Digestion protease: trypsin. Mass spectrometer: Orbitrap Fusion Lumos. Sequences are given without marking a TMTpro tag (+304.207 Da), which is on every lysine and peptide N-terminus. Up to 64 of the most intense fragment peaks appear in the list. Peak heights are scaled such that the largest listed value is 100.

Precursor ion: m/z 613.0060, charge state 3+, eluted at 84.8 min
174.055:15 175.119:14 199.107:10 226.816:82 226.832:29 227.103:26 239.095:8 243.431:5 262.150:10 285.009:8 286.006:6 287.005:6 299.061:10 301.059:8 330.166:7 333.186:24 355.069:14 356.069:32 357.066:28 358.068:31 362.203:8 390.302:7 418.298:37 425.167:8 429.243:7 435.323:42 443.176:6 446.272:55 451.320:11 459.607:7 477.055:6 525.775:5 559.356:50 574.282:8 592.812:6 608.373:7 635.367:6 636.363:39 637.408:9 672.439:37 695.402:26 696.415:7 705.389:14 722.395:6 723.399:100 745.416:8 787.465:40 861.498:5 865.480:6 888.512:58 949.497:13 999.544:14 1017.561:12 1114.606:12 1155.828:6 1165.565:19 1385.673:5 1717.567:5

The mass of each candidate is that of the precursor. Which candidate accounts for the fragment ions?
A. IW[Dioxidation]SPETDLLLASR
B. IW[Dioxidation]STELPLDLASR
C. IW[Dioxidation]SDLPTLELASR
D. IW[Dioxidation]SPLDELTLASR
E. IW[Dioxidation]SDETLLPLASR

Option: A; peptide: IW[Dioxidation]SPETDLLLASR.

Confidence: very likely
Assigned peaks: y1 (175.119), int PE-CO (199.107), int PE (227.103), y2 (262.150), int TDL (330.166), y3 (333.186), a1 (390.302), b1 (418.298), y4-NH3 (429.243), int PETD (443.176), y4 (446.272), y5 (559.356), y11-NH3++ (592.812), a2 (608.373), b2 (636.363), y6 (672.439), a3 (695.402), b3-H2O (705.389), b3 (723.399), y7 (787.465), y8 (888.512), b5 (949.497), y9-H2O (999.544), y9 (1017.561), y10 (1114.606), b7 (1165.565)